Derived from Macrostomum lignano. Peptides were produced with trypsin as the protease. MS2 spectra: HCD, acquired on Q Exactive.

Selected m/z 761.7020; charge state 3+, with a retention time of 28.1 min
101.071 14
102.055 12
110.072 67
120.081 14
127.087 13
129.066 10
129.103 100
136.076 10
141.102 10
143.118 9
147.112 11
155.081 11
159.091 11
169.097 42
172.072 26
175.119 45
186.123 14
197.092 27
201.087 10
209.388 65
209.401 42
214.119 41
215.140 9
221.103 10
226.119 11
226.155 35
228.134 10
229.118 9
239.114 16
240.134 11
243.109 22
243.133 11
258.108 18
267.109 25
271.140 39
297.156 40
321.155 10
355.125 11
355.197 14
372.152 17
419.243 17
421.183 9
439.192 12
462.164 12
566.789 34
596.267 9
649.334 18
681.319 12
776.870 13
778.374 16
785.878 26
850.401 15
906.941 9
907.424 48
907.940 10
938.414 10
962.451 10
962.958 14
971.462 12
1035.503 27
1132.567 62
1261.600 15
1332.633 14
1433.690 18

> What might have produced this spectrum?
VNGAEIEHTAEPKEETEIMR (prob. 0.99)

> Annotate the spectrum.
101.071 int. GA-28; 102.055 E immonium; 110.072 H immonium; 129.066 int. GA; 172.072 int. NG; 175.119 y1; 186.123 a2; 197.092 b2-17; 201.087 int. AE; 214.119 b2; 215.140 int. EI-28; 221.103 int. HT-18; 226.155 int. PK; 239.114 int. HT; 243.109 int. NGA; 243.133 int. EI; 258.108 int. GAE; 267.109 int. EH; 271.140 b3; 355.197 int. EPK; 372.152 int. NGAE; 419.243 y3; 439.192 int. EHTA; 566.789 y9^2; 649.334 y5; 776.870 y13-18^2; 778.374 y6; 785.878 y13^2; 850.401 b8; 906.941 y15^2; 907.424 y7; 962.451 y16-18^2; 962.958 y16-17^2; 971.462 y16^2; 1035.503 y8; 1132.567 y9; 1261.600 y10; 1332.633 y11; 1433.690 y12

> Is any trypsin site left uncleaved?
1 (after K13).

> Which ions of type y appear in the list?
y1, y3, y5, y6, y7, y8, y9, y10, y11, y12, y13, y15 and y16.